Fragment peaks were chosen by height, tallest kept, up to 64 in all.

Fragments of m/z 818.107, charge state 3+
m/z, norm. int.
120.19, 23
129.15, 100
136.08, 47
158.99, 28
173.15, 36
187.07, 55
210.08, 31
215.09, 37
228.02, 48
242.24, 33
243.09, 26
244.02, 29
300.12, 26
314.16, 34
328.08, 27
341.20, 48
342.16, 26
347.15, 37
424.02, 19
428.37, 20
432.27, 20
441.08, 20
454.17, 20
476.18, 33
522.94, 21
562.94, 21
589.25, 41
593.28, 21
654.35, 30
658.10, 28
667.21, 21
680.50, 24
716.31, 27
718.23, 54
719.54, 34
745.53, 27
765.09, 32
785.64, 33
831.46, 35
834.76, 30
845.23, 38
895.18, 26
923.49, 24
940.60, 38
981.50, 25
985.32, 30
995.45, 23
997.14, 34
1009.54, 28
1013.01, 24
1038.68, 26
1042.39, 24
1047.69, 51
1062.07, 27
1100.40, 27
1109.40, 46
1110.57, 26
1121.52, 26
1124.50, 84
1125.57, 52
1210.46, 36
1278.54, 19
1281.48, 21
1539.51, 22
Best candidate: GSTITLVLKEEATDYLELETVK
P(correct): 99%
Modifications: none
Chemical formula: C109H182N24O39
Theoretical neutral mass: 2451.2996 Da
Share of listed intensity explained: 39%
Backbone bonds with an ion: 14 of 21
Order not shown by the fragments: G1-I4, V7-L8, D14-Y15, T20-K22
Matched peaks: 129.15 y1-H2O; 136.08 imm. Y; 228.02 y2-H2O or b3-H2O; 347.15 y3; 476.18 y4; 589.25 y5; 654.35 b7-H2O; 718.23 y6; 831.46 y7; 834.76 y14²⁺; 923.49 b17-H2O²⁺; 940.60 y16²⁺; 997.14 y17²⁺; 1038.68 y18-H2O²⁺; 1042.39 b10; 1047.69 y18²⁺; 1109.40 y9; 1110.57 y9 iso1; 1210.46 y10; 1281.48 y11; 1539.51 y13

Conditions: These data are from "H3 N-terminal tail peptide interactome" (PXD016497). Derived from Xenopus laevis. Recorded for this sample: material: egg extract; extract: biotinylated H3.3 N-terminal tail peptide pull-down, streptavidin beads. The digestion used trypsin. Mass spectrometer Orbitrap Fusion, fragmentation HCD. Fragment m/z values are accurate only to about 0.5.